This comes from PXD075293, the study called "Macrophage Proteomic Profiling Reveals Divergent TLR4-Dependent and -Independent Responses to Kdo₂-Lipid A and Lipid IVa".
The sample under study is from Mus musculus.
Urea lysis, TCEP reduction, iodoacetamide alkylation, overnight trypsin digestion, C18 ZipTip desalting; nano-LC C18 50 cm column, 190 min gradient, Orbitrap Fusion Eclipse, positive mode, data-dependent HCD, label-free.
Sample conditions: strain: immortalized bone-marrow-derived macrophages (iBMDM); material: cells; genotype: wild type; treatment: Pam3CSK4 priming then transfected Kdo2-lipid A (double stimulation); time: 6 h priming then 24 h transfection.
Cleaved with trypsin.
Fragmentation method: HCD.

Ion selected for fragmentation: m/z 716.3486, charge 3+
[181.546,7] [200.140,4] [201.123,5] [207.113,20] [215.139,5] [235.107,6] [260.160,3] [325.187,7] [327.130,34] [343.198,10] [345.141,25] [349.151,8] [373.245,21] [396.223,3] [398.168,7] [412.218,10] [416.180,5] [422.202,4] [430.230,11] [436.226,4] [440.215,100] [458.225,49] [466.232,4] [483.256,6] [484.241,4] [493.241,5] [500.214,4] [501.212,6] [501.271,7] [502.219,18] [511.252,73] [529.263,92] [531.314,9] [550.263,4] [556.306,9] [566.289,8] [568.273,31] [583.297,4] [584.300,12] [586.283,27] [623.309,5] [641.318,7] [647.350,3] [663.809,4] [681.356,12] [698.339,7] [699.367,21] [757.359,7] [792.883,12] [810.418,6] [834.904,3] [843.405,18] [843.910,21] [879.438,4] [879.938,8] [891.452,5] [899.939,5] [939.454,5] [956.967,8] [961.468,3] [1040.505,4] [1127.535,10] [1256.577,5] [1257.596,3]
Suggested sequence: SFNLTAGSLESTEYTYVHK
Certainty: 90%
Also possible: none found
Modified residues: none; Calculated monoisotopic mass: 2146.0219 Da; Explained intensity: 17%; Bond coverage: 11 of 18; Organism: Mus musculus; Precursor neutral mass: 2146.024 Da; Stretches of unproven order: S1-F2, G7-L9, T15-K19
Ions assigned:
a2: 207.113
b2: 235.107
b3: 349.151
y5: 647.350
y13++: 757.359
y14++: 792.883
y6: 810.418
y15++: 843.405
y15++ 13C: 843.910
b9: 891.452
y16++: 899.939
y7: 939.454
y17++: 956.967
y8: 1040.505
y9: 1127.535
y10: 1256.577